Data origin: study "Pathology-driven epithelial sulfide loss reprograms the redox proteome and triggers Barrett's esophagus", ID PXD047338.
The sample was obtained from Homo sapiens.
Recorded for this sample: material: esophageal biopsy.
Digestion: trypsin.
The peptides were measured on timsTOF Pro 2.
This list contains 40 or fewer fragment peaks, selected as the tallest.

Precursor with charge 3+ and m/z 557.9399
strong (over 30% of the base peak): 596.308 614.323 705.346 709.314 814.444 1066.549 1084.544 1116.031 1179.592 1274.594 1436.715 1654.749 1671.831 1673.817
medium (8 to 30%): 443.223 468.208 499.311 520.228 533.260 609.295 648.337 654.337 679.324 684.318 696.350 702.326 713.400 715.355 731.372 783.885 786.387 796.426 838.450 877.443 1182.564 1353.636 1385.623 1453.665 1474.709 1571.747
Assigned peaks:
468.208	y4
596.308	y5
838.450	y7
1274.594	y11
1385.623	y12-NH3
Possible identities:
- TPAQYDASELKASM(+31.99)K (less likely)
Precursor neutral mass: 1670.798 Da